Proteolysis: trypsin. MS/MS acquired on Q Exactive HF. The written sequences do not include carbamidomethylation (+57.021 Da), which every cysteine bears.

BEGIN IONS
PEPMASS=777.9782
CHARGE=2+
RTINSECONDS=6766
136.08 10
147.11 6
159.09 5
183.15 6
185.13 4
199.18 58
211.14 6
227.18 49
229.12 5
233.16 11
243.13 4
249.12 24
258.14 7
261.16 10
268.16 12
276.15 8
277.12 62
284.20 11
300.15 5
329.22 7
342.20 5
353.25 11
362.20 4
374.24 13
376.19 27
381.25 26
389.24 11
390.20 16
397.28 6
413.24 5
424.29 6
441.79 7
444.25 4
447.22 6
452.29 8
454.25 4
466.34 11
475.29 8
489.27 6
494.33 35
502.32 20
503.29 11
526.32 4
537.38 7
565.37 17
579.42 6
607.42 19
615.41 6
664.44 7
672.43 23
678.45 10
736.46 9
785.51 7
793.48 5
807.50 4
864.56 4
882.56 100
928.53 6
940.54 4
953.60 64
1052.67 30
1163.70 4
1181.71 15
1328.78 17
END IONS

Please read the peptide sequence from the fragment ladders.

Precursor m/z = 777.9782, charge = 2+, neutral mass = 1553.942 Da.

The y series is read from the C-terminus and starts from water plus a proton (19.018):
y1 147.11: +128.09 = K
y2 276.15: +129.04 = E
y3 389.24: +113.09 = L/I
y4 502.32: +113.08 = L/I
y5 615.41: +113.09 = L/I
y6 672.43: +57.02 = G
y7 785.51: +113.08 = L/I
y8 882.56: +97.05 = P
y9 953.60: +71.04 = A
y10 1052.67: +99.07 = V
y11 1181.71: +129.04 = E
y12 1328.78: +147.07 = F
Remaining mass between the last y ion and MH+: 226.17 = a mass that would fit L/I + L/I

From the N-terminus, the b series, with one proton (1.007) as its origin:
b2 227.18: +226.17 = a mass that would fit L/I + L/I
b3 374.24: +147.06 = F
b4 503.29: +129.05 = E
b? 940.54: +437.25 = a gap of unknown composition

So far the sequence reads [gap 226.17]FEVAPLGLLLEK, with masses in place of the unread parts. L is written for L/I.

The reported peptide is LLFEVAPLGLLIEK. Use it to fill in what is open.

226.17 Da is LL, whose residues add up to 226.168.
Calculated mass 1553.943 Da; observed 1553.942 Da.

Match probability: 0.99
Labelled peaks: 147.11 -> y1 | 183.15 -> internal PL-CO | 199.18 -> a2 | 211.14 -> internal PL | 227.18 -> b2 | 229.12 -> internal EV | 233.16 -> internal LF-CO | 243.13 -> internal IE | 249.12 -> internal FE-CO | 258.14 -> y2-H2O | 261.16 -> internal LF | 268.16 -> internal VAP | 276.15 -> y2 | 277.12 -> internal FE | 284.20 -> internal LGL | 300.15 -> internal EVA | 374.24 -> b3 | 376.19 -> internal FEV | 381.25 -> internal VAPL | 389.24 -> y3 | 390.20 -> internal LFE | 397.28 -> internal LGLL | 441.79 -> y8++ | 447.22 -> internal FEVA | 475.29 -> a4 | 489.27 -> internal LFEV | 494.33 -> internal PLGLL | 502.32 -> y4 | 503.29 -> b4 | 607.42 -> internal PLGLLI | 615.41 -> y5 | 672.43 -> y6 | 785.51 -> y7 | 864.56 -> y8-H2O | 882.56 -> y8 | 940.54 -> b9 | 953.60 -> y9 | 1052.67 -> y10 | 1163.70 -> y11-H2O | 1181.71 -> y11 | 1328.78 -> y12